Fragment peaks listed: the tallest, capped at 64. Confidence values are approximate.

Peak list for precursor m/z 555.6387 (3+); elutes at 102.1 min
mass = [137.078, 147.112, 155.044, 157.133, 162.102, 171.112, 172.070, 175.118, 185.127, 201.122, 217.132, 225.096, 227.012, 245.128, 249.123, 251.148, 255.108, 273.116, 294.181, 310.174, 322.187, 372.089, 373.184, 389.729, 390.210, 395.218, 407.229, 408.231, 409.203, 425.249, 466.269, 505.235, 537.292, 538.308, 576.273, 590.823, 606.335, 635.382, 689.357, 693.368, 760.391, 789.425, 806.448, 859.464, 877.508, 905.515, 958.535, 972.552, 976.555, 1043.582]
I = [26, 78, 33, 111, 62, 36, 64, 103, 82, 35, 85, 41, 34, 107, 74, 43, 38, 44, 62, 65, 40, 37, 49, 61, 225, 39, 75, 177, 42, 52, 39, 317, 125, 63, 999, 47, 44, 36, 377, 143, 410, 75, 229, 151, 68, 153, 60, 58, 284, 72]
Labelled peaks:
155.044  b2-NH3+
157.133  internal-AL-CO
171.112  internal-VA
172.070  b2+
175.118  y1+
185.127  internal-AL
201.122  internal-TV
245.128  a3+
251.148  internal-LH
255.108  b3-H2O+
273.116  b3+
322.187  internal-LHA
373.184  y3-NH3+
390.210  y3+
395.218  b8-NH3++
505.235  y4+
576.273  y5+
590.823  y11++
689.357  y6+
693.368  b7+
760.391  y7+
789.425  b8-NH3+
806.448  b8+
859.464  y8+
905.515  b9+
958.535  b10-H2O+
972.552  y9+
976.555  b10+
1043.582  y10+
First choice: GNTVLHALVAIADNTR
Probability: 99%
Modifications: none; Theoretical neutral mass: 1663.9006 Da; Error: -3.8 ppm; Share of listed intensity explained: 77%; Stretches of unproven order: G1-N2, V4-L5, N14-T15

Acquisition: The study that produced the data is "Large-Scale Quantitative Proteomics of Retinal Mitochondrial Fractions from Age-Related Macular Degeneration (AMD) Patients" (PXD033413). The sample was obtained from Homo sapiens. Experimental condition: material: retinal pigment epithelium, organelle-enriched fraction; clinical group: early AMD (Minnesota Grading System stage 2). The protease used was trypsin. The experiment used Orbitrap Fusion Lumos as its mass spectrometer.